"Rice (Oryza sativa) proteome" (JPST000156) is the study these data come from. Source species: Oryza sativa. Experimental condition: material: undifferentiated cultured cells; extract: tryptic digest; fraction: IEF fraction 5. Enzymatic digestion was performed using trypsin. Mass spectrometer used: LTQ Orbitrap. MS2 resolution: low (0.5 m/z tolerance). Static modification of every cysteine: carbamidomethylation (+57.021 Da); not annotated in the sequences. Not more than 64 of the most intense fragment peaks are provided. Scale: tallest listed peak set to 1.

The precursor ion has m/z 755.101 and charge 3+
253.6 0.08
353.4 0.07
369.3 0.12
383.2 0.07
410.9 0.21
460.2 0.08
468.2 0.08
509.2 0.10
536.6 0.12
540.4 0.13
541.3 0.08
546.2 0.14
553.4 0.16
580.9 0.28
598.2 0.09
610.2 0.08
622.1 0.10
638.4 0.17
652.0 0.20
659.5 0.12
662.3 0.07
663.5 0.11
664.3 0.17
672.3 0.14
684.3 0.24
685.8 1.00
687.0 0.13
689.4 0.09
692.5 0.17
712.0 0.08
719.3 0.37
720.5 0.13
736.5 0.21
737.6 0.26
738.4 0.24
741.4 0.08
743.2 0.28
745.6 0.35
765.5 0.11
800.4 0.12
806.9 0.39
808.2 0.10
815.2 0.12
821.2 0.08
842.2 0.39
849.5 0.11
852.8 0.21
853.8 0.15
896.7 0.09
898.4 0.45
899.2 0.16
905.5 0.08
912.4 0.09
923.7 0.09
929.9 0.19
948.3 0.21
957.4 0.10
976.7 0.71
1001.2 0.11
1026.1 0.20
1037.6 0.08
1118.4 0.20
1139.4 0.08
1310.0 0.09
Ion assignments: {"y9++": 540.4, "y12++": 685.8, "y14++": 806.9, "y15++": 842.2, "y16++": 898.4, "y17++": 948.3, "y18++": 976.7, "y19++": 1026.1, "b4": 369.3, "b5": 468.2, "b8": 765.5, "b8++": 383.2, "b11": 1037.6, "a6": 553.4}
Sequences that fit:
1. (+42.01)-AVVGVLALQGSFNEHLAALRR, 99%
Chemical formula: C101H167N31O28
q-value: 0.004
Protein match: glutaminase (Os02g0130100, A3A2S3)
Protein positions: 2-22
Precursor neutral mass: 2262.281 Da